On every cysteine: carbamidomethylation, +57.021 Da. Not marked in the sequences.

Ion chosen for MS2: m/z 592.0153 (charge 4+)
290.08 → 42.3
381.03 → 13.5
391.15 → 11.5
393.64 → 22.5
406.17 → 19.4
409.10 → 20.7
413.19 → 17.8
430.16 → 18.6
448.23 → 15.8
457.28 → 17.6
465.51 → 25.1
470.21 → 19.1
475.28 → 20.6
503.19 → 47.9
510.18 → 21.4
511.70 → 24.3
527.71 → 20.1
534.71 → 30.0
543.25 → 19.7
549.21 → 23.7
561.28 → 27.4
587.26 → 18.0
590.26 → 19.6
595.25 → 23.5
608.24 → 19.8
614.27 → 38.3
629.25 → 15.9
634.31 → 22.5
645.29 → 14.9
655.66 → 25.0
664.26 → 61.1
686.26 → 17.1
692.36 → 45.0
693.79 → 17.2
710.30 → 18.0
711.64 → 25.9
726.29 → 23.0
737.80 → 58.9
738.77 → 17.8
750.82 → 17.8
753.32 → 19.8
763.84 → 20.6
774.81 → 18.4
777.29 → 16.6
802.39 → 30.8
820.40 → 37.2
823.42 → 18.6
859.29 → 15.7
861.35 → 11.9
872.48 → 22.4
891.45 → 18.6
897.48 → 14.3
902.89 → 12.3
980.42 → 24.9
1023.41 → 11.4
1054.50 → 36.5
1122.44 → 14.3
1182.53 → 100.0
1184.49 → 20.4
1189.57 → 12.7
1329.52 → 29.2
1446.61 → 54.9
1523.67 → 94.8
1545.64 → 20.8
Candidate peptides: unassigned

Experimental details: Species: Mus musculus. Sample details: material: sperm from caudal epididymis; time: 8 weeks old; multiplexed genotypes: Tmem232 knockout and wild type. The digesting enzyme was trypsin. Spectra were acquired on timsTOF Pro. Processing: isotope clusters collapsed and converted to charge 1; other peaks left as measured.